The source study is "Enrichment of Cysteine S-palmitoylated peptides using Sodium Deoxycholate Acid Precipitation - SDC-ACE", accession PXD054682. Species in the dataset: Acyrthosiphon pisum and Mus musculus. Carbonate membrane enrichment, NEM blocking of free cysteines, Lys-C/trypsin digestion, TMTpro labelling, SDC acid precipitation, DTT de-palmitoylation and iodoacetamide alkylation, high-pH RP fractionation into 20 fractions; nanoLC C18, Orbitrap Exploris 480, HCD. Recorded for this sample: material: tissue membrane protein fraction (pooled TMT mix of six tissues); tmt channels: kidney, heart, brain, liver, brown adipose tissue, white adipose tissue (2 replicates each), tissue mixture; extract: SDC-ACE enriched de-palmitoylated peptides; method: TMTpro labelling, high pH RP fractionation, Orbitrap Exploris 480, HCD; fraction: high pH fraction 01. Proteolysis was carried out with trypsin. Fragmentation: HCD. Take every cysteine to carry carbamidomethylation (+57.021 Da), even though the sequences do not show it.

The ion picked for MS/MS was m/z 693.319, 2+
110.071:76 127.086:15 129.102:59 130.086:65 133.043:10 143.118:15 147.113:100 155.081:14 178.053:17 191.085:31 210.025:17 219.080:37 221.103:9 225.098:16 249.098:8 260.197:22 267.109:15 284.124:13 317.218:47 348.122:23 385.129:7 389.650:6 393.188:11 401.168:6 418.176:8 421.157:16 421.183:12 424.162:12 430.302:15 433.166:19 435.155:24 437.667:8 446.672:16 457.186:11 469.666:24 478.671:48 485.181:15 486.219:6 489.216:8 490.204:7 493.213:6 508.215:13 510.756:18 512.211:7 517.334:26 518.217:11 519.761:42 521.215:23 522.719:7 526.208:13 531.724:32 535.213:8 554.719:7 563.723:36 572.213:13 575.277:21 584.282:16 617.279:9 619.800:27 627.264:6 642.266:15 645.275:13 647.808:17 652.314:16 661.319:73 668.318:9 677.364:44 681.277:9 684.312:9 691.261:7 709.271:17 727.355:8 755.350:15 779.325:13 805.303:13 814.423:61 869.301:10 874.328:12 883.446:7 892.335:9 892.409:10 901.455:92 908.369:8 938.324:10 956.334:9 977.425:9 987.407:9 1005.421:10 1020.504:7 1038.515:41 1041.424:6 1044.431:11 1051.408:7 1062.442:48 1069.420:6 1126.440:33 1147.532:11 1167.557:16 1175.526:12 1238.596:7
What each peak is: {"147.113": "y1 +K", "260.197": "y2 +I", "317.218": "y3 +G", "430.302": "y4 +L", "517.334": "y5 +S", "677.364": "y6 +C", "814.423": "y7 +H", "901.455": "y8 +S", "1038.515": "y9 +H", "519.761": "y9^2", "1167.557": "y10 +E", "584.282": "y10^2", "1238.596": "y11 +A", "619.800": "y11^2", "219.080": "b2 +M[+15.9949]A", "348.122": "b3 +E", "485.181": "b4 +H", "572.213": "b5 +S", "709.271": "b6 +H", "869.301": "b7 +C", "435.155": "b7^2", "956.334": "b8 +S", "478.671": "b8^2", "1069.420": "b9 +L", "535.213": "b9^2", "1126.440": "b10 +G", "563.723": "b10^2", "129.102": "y1-H2O", "130.086": "y1-NH3", "883.446": "y8-H2O", "1020.504": "y9-H2O", "510.756": "y9-H2O^2", "575.277": "y10-H2O^2", "155.081": "b2-CH4SO", "284.124": "b3-CH4SO", "421.183": "b4-CH4SO", "508.215": "b5-CH4SO", "645.275": "b6-CH4SO", "691.261": "b6-H2O", "805.303": "b7-CH4SO", "892.335": "b8-CH4SO", "938.324": "b8-H2O", "469.666": "b8-H2O^2", "1005.421": "b9-CH4SO", "1051.408": "b9-H2O", "526.208": "b9-H2O^2", "1062.442": "b10-CH4SO", "554.719": "b10-H2O^2", "1175.526": "b11-CH4SO", "191.085": "a2", "457.186": "a4", "681.277": "a6", "1041.424": "a9", "661.319": "precursor-CH4SO^2", "684.312": "precursor-H2O^2", "225.098": "internal-HS", "249.098": "internal-EH-H2O", "267.109": "internal-EH", "385.129": "internal-SHC", "418.176": "internal-CSLG", "110.071": "H immonium", "133.043": "C(cam) immonium"}
Peptide call: M[+15.9949]AEHSHCSLGIK
P(correct): 99%
Mods: oxidation on M1 | Chemical formula: C56H92N18O19S2 | Bonds covered: 11 of 11 | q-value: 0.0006 | Source protein: Acyl-coenzyme A synthetase ACSM2, mitochondrial (Acsm2, Q8K0L3) | Residues: 230-241 | Protein's organism: Mus musculus